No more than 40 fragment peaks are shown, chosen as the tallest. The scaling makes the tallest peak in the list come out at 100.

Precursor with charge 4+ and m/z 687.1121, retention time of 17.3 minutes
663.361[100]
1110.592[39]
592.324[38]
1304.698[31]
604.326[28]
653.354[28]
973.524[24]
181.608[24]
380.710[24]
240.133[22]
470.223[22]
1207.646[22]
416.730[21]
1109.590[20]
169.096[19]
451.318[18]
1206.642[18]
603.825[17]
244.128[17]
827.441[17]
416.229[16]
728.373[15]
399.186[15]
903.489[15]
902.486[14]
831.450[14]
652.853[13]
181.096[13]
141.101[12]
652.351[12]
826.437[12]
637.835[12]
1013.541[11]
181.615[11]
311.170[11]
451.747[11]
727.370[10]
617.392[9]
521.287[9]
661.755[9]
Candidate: [TMTpro]-ESAAPAAAPTAEAPPPSVVTRPEPQ [99%]
Modified residues: a TMTpro tag on the N-terminus
Theoretical neutral mass: 2744.4306 Da
Intensity explained: 58%
Bond coverage: 13 of 24
Protein: Probable ATP-dependent RNA helicase DDX17 (DDX17, Q92841)
Protein positions: 36-60
Protein's organism: Homo sapiens
Precursor neutral mass: 2744.419 Da
Cleavage: one end was not made by the enzyme
Explained peaks: 244.128 is y2, 470.223 is y4, 727.370 is y6, 826.437 is y7, 1109.590 is y10, 1206.642 is y11, 603.825 is y11^2, 652.351 is y12^2, 521.287 is b2, 592.324 is b3, 663.361 is b4, 831.450 is b6, 902.486 is b7, 973.524 is b8, 141.101 is internal-AP-28, 169.096 is internal-AP, 240.133 is internal-AAP, 311.170 is internal-AAPA, 399.186 is internal-PTAE, 652.853 is y12^2 isotope, 903.489 is b7 isotope, 1207.646 is y11 isotope

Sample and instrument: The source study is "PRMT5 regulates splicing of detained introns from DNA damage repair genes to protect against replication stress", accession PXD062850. Material from Homo sapiens was analysed. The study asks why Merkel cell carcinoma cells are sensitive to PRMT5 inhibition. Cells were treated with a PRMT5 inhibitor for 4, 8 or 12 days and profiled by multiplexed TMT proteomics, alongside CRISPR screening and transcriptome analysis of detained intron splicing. Sample conditions: material: Merkel cell carcinoma cells. Protease used: trypsin. Measured on Orbitrap Eclipse (HCD).